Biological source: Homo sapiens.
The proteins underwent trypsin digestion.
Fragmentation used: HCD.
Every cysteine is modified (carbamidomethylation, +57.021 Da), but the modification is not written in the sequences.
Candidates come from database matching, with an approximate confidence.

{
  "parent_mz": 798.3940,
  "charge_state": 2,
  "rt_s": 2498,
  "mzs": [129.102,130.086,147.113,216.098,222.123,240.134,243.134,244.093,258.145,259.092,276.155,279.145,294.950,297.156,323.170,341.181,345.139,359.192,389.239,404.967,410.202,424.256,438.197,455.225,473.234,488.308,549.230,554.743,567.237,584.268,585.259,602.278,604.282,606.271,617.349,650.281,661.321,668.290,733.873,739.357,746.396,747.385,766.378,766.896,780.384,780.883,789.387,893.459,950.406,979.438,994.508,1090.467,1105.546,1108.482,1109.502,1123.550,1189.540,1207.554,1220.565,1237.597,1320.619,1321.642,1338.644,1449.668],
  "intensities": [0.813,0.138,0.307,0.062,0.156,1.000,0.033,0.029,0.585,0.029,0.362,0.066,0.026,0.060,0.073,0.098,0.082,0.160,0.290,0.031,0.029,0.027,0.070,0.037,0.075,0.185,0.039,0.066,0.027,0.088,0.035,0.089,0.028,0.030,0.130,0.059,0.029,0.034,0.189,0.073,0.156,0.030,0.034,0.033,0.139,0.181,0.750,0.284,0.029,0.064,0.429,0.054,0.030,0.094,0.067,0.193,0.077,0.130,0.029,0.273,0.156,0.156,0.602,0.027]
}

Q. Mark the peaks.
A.
- y1 +K, 147.113
- y2 +E, 276.155
- y3 +I, 389.239
- y4 +V, 488.308
- y5 +E, 617.349
- y6 +E, 746.396
- y7 +F, 893.459
- y8 +T, 994.508
- y9 +E, 1123.550
- y10 +N, 1237.597
- y11 +T, 1338.644
- y12 2+ +K, 733.873
- b2 +EK, 258.145
- b3 +T, 359.192
- b4 +N, 473.234
- b5 +E, 602.278
- b8 +TFE, 979.438
- b9 +E, 1108.482
- b9 2+, 554.743
- b10 +V, 1207.554
- b10 2+, 604.282
- b11 +I, 1320.619
- b12 +E, 1449.668
- y1-H2O, 129.102
- y1-NH3, 130.086
- y9-H2O, 1105.546
- y10-NH3, 1220.565
- b2-H2O, 240.134
- b3-H2O, 341.181
- b4-H2O, 455.225
- b5-H2O, 584.268
- b9-H2O, 1090.467
- b10-H2O, 1189.540
- precursor-H2O 2+, 789.387
- TN internal, 216.098
- IE internal, 243.134
- NE internal, 244.093
- EE internal, 259.092
- TNE internal, 345.139

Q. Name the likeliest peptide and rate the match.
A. EKTNETFEEVIEK [0.99]

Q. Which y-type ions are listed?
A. y1, y2, y3, y4, y5, y6, y7, y8, y9, y10, y11 and y12.

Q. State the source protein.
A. Dynein axonemal intermediate chain 7 (DNAI7, Q6TDU7), residues 122 to 134.